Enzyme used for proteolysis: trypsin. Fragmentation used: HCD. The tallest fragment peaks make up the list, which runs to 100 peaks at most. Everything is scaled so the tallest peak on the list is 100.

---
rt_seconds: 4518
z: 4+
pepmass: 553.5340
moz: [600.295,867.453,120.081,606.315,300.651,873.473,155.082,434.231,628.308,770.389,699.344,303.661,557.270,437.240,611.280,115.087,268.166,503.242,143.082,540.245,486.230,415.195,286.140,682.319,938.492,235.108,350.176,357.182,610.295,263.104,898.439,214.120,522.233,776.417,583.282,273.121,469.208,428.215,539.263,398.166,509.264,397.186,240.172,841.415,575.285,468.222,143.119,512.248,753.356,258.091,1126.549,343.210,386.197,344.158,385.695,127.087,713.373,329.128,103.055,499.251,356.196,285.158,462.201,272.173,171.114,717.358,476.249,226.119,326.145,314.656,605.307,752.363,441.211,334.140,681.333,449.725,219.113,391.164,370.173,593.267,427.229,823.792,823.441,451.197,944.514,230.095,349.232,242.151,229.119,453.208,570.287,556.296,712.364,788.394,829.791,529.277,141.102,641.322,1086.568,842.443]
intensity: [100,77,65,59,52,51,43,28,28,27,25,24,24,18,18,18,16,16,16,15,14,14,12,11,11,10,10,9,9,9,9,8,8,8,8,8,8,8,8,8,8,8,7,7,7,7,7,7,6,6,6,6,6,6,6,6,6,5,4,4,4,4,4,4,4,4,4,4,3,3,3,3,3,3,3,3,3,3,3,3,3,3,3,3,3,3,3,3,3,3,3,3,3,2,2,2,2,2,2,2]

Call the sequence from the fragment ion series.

The precursor has m/z 553.5340 and charge 4+, which gives a neutral mass of 2210.107 Da.

The y-ion series, read from the C-terminus, with a start of 19.018 (water plus a proton):
y2 272.173: +253.155 = a gap (could be P + R, in either order)
y3 343.210: +71.037 = A
y4 503.242: +160.032 = C(+57.02)
y5 600.295: +97.053 = P
y6 713.373: +113.078 = L/I
y8 867.453: +154.080 = a gap (could be G + P, in either order)
y9 938.492: +71.039 = A
Whole peptide (MH+) minus the last y ion: 1272.62 = unidentified residues

Beginning at a proton (1.007), read the b ions from the N-terminus:
b2 143.082: +142.075 = maybe A + A
b4 344.158: +201.076 = a gap (could be N + S, in either order)
b5 415.195: +71.037 = A
b6 486.230: +71.035 = A
b7 557.270: +71.040 = A
b8 628.308: +71.038 = A
b9 699.344: +71.036 = A
b10 770.389: +71.045 = A
b11 841.415: +71.026 = A
b12 898.439: +57.024 = G
b14 1126.549: +228.110 = a gap (could be D + L/I, or E + V, or M + P, in either order)

Between the cleavages of b 1126.549 and y 938.492, by the precursor mass: 147.08 = F

The steps fix [142.075 Da][201.076 Da]AAAAAAAG[228.110 Da]FA[154.080 Da]LPC[Carbamidomethyl]A[253.155 Da], where a mass stands for residues that they leave open. Mass does not tell L from I, so L stands for either.

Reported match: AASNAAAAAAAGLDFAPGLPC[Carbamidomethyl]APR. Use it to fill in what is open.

142.075: AA, 142.074 by calculation
201.076: SN, 201.075 by calculation
228.110: LD, 228.111 by calculation
154.080: PG, 154.074 by calculation
253.155: PR, 253.154 by calculation
Calculated mass 2210.090 Da; observed 2210.107 Da.

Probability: 0.99
Annotated peaks: y2 +PR = 272.173 | y3 +A = 343.210 | y4 +C[Carbamidomethyl] = 503.242 | y5 +P = 600.295 | y5 2+ = 300.651 | y6 +L = 713.373 | y8 +PG = 867.453 | y8 2+ = 434.231 | y9 +A = 938.492 | b2 +AA = 143.082 | b4 +SN = 344.158 | b5 +A = 415.195 | b6 +A = 486.230 | b7 +A = 557.270 | b8 +A = 628.308 | b9 +A = 699.344 | b10 +A = 770.389 | b11 +A = 841.415 | b12 +G = 898.439 | b14 +LD = 1126.549 | y14-H2O 2+ = 712.364 | b4-H2O = 326.145 | b5-H2O = 397.186 | b5-NH3 = 398.166 | b6-H2O = 468.222 | b6-NH3 = 469.208 | b7-H2O = 539.263 | b7-NH3 = 540.245 | b8-H2O = 610.295 | b8-NH3 = 611.280 | b9-H2O = 681.333 | b9-NH3 = 682.319 | b10-NH3 = 753.356 | a2 = 115.087 | a7 = 529.277 | internal-PG-CO = 127.087 | internal-GL-CO = 143.119 | internal-PG = 155.082 | internal-GL = 171.114 | internal-AAA = 214.120 | internal-FA = 219.113 | internal-APG = 226.119 | internal-LD = 229.119 | internal-PC[Carbamidomethyl]-CO = 230.095 | internal-DF-CO = 235.108 | internal-AGL = 242.151 | internal-PC[Carbamidomethyl] = 258.091 | internal-DF = 263.104 | internal-PGL = 268.166 | internal-ASN = 273.121 | internal-AAAA = 285.158 | internal-GLD = 286.140 | internal-PC[Carbamidomethyl]A = 329.128 | internal-DFA = 334.140 | immonium F = 120.081